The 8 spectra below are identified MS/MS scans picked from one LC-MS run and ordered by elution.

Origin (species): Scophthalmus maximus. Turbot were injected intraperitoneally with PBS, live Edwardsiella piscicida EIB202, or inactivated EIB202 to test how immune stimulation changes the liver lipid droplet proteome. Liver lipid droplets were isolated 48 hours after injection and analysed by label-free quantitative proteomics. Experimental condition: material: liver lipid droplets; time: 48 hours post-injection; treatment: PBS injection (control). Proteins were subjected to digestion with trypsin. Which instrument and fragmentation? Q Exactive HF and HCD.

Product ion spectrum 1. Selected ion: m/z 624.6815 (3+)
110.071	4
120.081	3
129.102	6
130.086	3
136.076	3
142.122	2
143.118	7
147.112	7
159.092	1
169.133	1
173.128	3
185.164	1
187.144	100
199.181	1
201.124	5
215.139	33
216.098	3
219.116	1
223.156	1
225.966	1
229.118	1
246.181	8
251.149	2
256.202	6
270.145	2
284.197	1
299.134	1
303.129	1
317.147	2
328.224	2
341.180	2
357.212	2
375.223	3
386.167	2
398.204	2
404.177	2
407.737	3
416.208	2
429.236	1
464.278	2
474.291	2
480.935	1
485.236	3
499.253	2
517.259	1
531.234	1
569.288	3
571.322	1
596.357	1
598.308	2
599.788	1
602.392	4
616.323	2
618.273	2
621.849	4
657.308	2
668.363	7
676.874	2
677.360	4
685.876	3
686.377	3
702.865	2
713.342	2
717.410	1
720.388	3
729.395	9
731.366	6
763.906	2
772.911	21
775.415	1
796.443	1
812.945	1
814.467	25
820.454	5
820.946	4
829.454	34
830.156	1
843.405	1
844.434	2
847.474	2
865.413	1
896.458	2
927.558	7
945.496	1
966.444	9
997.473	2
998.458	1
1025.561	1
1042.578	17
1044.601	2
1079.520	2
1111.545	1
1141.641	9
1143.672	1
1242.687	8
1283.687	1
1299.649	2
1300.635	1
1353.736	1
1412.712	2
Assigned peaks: 147.112 -> y1; 246.181 -> y2; 375.223 -> y3; 474.291 -> y4; 602.392 -> y5; 717.410 -> y6; 814.467 -> y7; 407.737 -> y7++; 927.558 -> y8; 464.278 -> y8++; 1042.578 -> y9; 1141.641 -> y10; 571.322 -> y10++; 1242.687 -> y11; 621.849 -> y11++; 685.876 -> y12++; 729.395 -> y13++; 772.911 -> y14++; 829.454 -> y15++; 215.139 -> b2; 328.224 -> b3; 945.496 -> b9; 129.102 -> y1-H2O; 130.086 -> y1-NH3; 357.212 -> y3-H2O; 1025.561 -> y9-NH3; 1353.736 -> y12-NH3; 676.874 -> y12-H2O++; 677.360 -> y12-NH3++; 720.388 -> y13-H2O++; 763.906 -> y14-H2O++; 820.454 -> y15-H2O++; 820.946 -> y15-NH3++; 187.144 -> a2; 173.128 -> int. LS-CO; 201.124 -> int. LS; 216.098 -> int. SQ; 229.118 -> int. DI; 299.134 -> int. SQT-H2O; 303.129 -> int. SSQ; 317.147 -> int. SQT; 341.180 -> int. PDK; 404.177 -> int. SSQT; 429.236 -> int. TVDI; 569.288 -> int. PDKVE; 668.363 -> int. PDKVEV; 686.377 -> y12++ iso1
Candidate peptides:
* TILSSQTVDIPDKVEVK 99%

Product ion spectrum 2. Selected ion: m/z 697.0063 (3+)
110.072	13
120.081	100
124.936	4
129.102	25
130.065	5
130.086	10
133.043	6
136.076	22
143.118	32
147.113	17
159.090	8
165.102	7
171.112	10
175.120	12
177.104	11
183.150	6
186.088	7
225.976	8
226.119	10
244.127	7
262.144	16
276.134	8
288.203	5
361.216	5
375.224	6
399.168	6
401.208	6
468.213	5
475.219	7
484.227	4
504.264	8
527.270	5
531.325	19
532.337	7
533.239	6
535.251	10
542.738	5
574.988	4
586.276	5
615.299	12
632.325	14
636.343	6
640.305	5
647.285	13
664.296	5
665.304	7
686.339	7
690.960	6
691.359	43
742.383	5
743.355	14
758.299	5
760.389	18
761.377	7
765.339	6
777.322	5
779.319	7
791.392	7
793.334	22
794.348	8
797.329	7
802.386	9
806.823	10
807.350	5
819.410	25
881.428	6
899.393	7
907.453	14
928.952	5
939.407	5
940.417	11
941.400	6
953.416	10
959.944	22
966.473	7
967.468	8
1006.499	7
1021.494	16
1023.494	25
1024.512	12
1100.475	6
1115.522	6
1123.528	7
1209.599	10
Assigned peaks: 175.120 -> y1; 361.216 -> y3; 531.325 -> y5; 691.359 -> y6; 819.410 -> y7; 966.473 -> y8; 1023.494 -> y9; 1209.599 -> y11; 959.944 -> y17++; 171.112 -> b2; 484.227 -> b9++; 1123.528 -> b11; 802.386 -> y7-NH3; 401.208 -> y7-H2O++; 475.219 -> b9-H2O++; 143.118 -> a2; 110.072 -> imm(H); 120.081 -> imm(F); 133.043 -> imm(C(cam)); 967.468 -> y8 iso1
Candidate peptides:
* GLPC(cam)DHSLSVGFQC(cam)GLVSR 99%
Probable second peptide in the scan: DKYQEEFQNFQQELDK, 3+, precursor 696.99. Ions: 147.113 -> y1; 244.127 -> b2; 375.224 -> y3; 504.264 -> y4; 535.251 -> b4; 632.325 -> y5; 664.296 -> b5; 793.334 -> b6; 907.453 -> y7; 1021.494 -> y8

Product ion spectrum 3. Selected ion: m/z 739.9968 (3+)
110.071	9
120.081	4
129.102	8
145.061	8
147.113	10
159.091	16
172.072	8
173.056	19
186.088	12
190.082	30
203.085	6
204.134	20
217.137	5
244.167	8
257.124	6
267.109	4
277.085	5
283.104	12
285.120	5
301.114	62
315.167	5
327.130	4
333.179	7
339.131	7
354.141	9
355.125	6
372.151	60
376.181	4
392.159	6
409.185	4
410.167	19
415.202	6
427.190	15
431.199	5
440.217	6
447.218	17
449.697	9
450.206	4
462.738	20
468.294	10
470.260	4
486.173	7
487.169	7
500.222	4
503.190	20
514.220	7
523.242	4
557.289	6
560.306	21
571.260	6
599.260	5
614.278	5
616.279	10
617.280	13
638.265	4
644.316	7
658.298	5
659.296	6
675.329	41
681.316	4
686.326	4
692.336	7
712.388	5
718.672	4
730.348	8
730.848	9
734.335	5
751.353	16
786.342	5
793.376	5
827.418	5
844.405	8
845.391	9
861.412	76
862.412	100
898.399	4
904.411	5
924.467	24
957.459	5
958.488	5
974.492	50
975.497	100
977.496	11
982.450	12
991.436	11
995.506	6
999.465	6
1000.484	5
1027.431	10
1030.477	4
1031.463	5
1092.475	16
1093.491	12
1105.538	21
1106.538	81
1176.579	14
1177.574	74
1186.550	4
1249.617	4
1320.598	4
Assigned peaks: 147.113 -> y1; 557.289 -> y4; 686.326 -> y5; 409.185 -> y6++; 904.411 -> y7; 991.436 -> y8; 1092.475 -> y9; 1320.598 -> y11; 267.109 -> b2; 638.265 -> b5; 751.353 -> b6; 376.181 -> b6++; 898.399 -> b7; 449.697 -> b7++; 1027.431 -> b8; 514.220 -> b8++; 614.278 -> b10++; 129.102 -> y1-H2O; 734.335 -> b6-NH3; 110.071 -> imm(H); 159.091 -> imm(W)
Candidate peptides:
* HEQGWLM(ox)EVTSSMEHC(cam)IK 90%
Probable second peptide in the scan: DGQAMLWDLNEGK, 2+, precursor 738.84. Ions: 173.056 -> b2; 204.134 -> y2; 301.114 -> b3; 333.179 -> y3; 372.151 -> b4; 447.218 -> y4; 503.190 -> b5; 560.306 -> y5; 616.279 -> b6; 675.329 -> y6; 861.412 -> y7; 974.492 -> y8; 1105.538 -> y9; 1176.579 -> y10

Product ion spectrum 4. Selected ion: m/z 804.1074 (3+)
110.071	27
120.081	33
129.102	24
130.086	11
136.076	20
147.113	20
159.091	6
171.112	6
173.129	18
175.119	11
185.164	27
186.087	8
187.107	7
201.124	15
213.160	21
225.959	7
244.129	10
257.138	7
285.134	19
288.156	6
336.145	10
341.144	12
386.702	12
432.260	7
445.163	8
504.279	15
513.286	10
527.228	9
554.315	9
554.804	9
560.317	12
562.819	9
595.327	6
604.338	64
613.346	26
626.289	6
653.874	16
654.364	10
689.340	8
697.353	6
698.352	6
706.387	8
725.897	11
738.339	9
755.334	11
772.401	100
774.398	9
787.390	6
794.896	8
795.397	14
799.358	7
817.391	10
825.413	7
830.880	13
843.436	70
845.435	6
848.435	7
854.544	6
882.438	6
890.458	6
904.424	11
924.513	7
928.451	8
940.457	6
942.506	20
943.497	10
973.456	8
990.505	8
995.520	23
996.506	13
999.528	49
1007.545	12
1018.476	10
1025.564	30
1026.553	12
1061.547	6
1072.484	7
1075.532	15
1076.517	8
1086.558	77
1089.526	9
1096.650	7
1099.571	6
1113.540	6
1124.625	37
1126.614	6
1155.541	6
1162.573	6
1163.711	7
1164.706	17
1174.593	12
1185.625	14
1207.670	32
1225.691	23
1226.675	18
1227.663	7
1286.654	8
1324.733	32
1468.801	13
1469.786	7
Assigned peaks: 147.113 -> y1; 432.260 -> y3; 560.317 -> y4; 772.401 -> y6; 386.702 -> y6++; 843.436 -> y7; 942.506 -> y8; 999.528 -> y9; 1086.558 -> y10; 1185.625 -> y11; 1099.571 -> y20++; 213.160 -> b2; 924.513 -> b8; 1025.564 -> b9; 513.286 -> b9++; 1124.625 -> b10; 562.819 -> b10++; 1225.691 -> b11; 613.346 -> b11++; 1324.733 -> b12; 706.387 -> b13++; 1468.801 -> b14; 129.102 -> y1-H2O; 130.086 -> y1-NH3; 825.413 -> y7-H2O; 1007.545 -> b9-H2O; 504.279 -> b9-H2O++; 1207.670 -> b11-H2O; 604.338 -> b11-H2O++; 653.874 -> b12-H2O++; 654.364 -> b12-NH3++; 725.897 -> b14-H2O++; 185.164 -> a2; 171.112 -> int. VA; 173.129 -> int. TV-CO; 187.107 -> int. VS; 201.124 -> int. TV; 244.129 -> int. VSG; 288.156 -> int. TVS; 341.144 -> int. PDQ; 527.228 -> int. PDQW; 626.289 -> int. PDQWV; 159.091 -> imm(W)
Candidate peptides:
* VLLDRPETTVTVSGVAPDQWVK 99%

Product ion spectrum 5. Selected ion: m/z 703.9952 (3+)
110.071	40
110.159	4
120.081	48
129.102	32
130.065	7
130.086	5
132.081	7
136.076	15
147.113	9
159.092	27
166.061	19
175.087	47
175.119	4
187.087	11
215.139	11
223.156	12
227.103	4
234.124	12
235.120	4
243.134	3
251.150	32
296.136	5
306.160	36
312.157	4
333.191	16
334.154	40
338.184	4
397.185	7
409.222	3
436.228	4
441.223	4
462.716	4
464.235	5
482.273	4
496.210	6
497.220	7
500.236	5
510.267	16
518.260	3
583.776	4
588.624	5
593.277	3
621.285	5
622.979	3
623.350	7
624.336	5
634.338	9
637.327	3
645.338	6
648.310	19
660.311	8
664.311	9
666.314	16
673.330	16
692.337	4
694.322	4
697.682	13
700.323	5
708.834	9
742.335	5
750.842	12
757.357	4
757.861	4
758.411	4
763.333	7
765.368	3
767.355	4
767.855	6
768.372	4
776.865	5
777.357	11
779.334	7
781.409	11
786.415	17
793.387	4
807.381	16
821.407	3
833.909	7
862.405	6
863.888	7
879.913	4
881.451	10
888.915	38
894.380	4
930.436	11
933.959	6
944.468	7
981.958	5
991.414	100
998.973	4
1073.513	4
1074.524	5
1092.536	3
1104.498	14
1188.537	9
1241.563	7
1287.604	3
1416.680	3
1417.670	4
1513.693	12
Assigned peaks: 175.119 -> y1; 333.191 -> y3; 593.277 -> y5; 664.311 -> y6; 779.334 -> y7; 991.414 -> y9; 496.210 -> y9++; 1104.498 -> y10; 1241.563 -> y11; 621.285 -> y11++; 700.323 -> y13++; 750.842 -> y14++; 807.381 -> y15++; 888.915 -> y16++; 981.958 -> y17++; 334.154 -> b2; 497.220 -> b3; 666.314 -> b11++; 742.335 -> y14-NH3++; 879.913 -> y16-H2O++; 306.160 -> a2; 215.139 -> int. LT; 296.136 -> int. SAH; 397.185 -> int. TSAH; 409.222 -> int. SAHI; 110.071 -> imm(H); 120.081 -> imm(F); 136.076 -> imm(Y); 159.092 -> imm(W)
Candidate peptides:
* FWYLTSAHIPDDAMEGTR 99%
Probable second peptide in the scan: IHSMKPEVDEYFGLMWK, 3+, precursor 704.01. Ions: 147.113 -> y1; 251.150 -> b2; 338.184 -> b3; 464.235 -> y3; 634.338 -> y5; 781.409 -> y6; 944.468 -> y7; 1073.513 -> y8; 1188.537 -> y9; 1287.604 -> y10

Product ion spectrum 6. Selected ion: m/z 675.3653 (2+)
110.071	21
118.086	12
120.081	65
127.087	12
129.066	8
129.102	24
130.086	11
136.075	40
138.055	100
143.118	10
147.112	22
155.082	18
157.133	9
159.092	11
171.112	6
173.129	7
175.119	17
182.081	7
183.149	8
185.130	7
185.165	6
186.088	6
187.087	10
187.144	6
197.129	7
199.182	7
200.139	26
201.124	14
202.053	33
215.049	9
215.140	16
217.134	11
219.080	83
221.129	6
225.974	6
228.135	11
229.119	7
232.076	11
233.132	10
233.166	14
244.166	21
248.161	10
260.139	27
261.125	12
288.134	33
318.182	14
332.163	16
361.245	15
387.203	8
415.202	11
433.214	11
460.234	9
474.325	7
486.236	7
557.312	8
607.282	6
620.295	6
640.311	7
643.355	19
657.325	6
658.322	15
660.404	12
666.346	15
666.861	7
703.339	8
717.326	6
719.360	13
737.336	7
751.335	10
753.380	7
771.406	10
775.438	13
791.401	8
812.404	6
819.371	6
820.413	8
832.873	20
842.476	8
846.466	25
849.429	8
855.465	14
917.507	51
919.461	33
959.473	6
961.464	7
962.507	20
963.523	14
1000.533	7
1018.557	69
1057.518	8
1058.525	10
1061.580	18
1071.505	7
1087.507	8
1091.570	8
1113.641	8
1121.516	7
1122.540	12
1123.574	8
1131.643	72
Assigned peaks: 147.112 -> y1; 248.161 -> y2; 361.245 -> y3; 474.325 -> y4; 660.404 -> y5; 775.438 -> y6; 846.466 -> y7; 917.507 -> y8; 1018.557 -> y9; 1131.643 -> y10; 219.080 -> b2; 332.163 -> b3; 433.214 -> b4; 129.102 -> y1-H2O; 130.086 -> y1-NH3; 1000.533 -> y9-H2O; 1113.641 -> y10-H2O; 557.312 -> y10-H2O++; 155.082 -> b2-CH4SO; 415.202 -> b4-H2O; 486.236 -> b5-H2O; 666.346 -> precursor-H2O++; 159.092 -> imm(W)
Candidate peptides:
* AM(ox)LTAADWILTK 90%

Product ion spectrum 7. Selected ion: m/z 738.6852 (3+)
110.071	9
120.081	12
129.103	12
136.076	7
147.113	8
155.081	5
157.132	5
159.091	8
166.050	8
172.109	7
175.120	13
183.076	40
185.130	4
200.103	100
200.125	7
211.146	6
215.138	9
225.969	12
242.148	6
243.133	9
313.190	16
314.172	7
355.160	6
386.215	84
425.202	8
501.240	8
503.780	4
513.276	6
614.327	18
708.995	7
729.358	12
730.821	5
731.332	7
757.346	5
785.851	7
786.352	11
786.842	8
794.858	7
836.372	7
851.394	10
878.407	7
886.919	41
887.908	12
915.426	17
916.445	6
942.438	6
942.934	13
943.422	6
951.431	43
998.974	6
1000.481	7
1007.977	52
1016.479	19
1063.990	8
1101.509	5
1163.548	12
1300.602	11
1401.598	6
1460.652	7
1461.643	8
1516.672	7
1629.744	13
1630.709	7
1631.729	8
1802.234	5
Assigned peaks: 175.120 -> y1; 386.215 -> y3; 501.240 -> y4; 614.327 -> y5; 729.358 -> y6; 915.426 -> y7; 1016.479 -> y8; 1163.548 -> y9; 1300.602 -> y10; 1460.652 -> y11; 730.821 -> y11++; 794.858 -> y12++; 851.394 -> y13++; 886.919 -> y14++; 951.431 -> y15++; 1007.977 -> y16++; 200.103 -> b2; 313.190 -> b3; 513.276 -> b5; 785.851 -> y12-H2O++; 786.352 -> y12-NH3++; 878.407 -> y14-NH3++; 942.438 -> y15-H2O++; 942.934 -> y15-NH3++; 998.974 -> y16-H2O++; 183.076 -> b2-NH3; 425.202 -> b4-NH3; 172.109 -> a2; 157.132 -> int. AL-CO; 185.130 -> int. AL; 215.138 -> int. LE-CO; 242.148 -> int. QL; 243.133 -> int. LE; 314.172 -> int. LEA; 110.071 -> imm(H); 120.081 -> imm(F); 159.091 -> imm(W); 1461.643 -> y11 iso1
Candidate peptides:
* AQLEALQC(cam)HFTWDLDPNR 99%

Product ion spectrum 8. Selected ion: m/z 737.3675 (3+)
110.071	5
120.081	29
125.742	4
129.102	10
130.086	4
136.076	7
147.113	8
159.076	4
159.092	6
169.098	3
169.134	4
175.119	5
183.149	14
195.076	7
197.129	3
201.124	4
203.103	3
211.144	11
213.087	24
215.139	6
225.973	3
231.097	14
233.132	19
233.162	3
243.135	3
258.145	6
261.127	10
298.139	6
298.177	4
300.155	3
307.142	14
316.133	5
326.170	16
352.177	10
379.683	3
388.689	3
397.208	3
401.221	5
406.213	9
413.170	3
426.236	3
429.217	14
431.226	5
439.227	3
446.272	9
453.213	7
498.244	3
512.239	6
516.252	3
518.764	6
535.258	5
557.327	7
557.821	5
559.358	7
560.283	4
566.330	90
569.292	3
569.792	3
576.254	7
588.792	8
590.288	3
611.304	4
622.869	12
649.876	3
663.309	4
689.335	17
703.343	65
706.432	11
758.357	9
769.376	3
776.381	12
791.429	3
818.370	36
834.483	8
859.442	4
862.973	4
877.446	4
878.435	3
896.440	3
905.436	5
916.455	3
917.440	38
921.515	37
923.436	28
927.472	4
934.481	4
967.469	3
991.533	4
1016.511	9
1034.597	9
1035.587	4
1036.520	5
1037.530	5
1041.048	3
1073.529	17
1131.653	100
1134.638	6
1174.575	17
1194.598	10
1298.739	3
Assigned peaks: 147.113 -> y1; 307.142 -> y2; 406.213 -> y3; 535.258 -> y4; 703.343 -> y6; 352.177 -> y6++; 818.370 -> y7; 917.440 -> y8; 1016.511 -> y9; 1073.529 -> y10; 1174.575 -> y11; 261.127 -> b2; 576.254 -> b5; 689.335 -> b6; 923.436 -> b8; 1036.520 -> b9; 1194.598 -> b11; 129.102 -> y1-H2O; 130.086 -> y1-NH3; 197.129 -> b2-CH4SO; 758.357 -> b7-H2O; 859.442 -> b8-CH4SO; 905.436 -> b8-H2O; 233.132 -> a2; 258.145 -> int. TGV; 298.139 -> int. PAE; 300.155 -> int. AEV; 316.133 -> int. PM(ox)A; 397.208 -> int. PAEV; 413.170 -> int. DPAE; 429.217 -> int. LPM(ox)A; 516.252 -> int. PM(ox)AIS; 120.081 -> imm(F); 1037.530 -> b9 iso1
Candidate peptides:
* M(ox)LPM(ox)AISFITGVVDPAEVC(cam)K 99%
Probable second peptide in the scan: ETIPLSQFISALR, 2+, precursor 737.92. Ions: 175.119 -> y1; 231.097 -> b2; 446.272 -> y4; 559.358 -> y5; 834.483 -> y7; 921.515 -> y8; 1034.597 -> y9; 1131.653 -> y10